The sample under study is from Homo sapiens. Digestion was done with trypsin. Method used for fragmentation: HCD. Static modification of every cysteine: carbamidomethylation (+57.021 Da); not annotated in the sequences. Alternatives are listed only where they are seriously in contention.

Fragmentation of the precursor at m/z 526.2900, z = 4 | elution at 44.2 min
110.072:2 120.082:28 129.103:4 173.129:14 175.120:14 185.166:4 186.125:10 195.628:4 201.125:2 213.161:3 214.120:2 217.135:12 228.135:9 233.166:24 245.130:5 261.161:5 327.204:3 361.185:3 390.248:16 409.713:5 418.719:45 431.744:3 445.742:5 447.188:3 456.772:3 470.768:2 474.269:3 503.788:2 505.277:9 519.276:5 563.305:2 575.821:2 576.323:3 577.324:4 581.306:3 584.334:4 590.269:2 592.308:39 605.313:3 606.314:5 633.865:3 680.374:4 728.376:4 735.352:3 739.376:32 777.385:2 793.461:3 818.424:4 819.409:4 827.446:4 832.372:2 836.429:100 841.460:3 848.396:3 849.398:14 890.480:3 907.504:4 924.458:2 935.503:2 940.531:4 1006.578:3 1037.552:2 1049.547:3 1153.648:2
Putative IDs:
1. LFDSHKLVLNVPFSDSKR, probability 0.90
Mods: none; Calculated mass: 2101.1320 Da; Precursor error: -0.5 ppm; Species: Homo sapiens; Neutral mass: 2101.131 Da; Residues whose order the peaks leave open: L1-F2, S4-K6, S16-K17
Labelled peaks:
110.072  imm(H)
120.082  imm(F)
175.120  y1
185.166  int LV-28
186.125  int NV-28
195.628  y3^2
213.161  int LV
214.120  int NV
217.135  int PF-28
228.135  int LN
233.166  a2
245.130  int PF
261.161  b2
327.204  int VLN
361.185  y6-18^2
390.248  y3
409.713  y7-18^2
418.719  y7^2
447.188  int PFSD
470.768  b8^2
505.277  y4
575.821  b10-17^2
576.323  y15^3
584.334  b10^2
592.308  y5
633.865  b11^2
728.376  b6
739.376  y6
818.424  y7-18
819.409  y7-17
836.429  y7
841.460  b7
935.503  y8
940.531  b8
1049.547  y9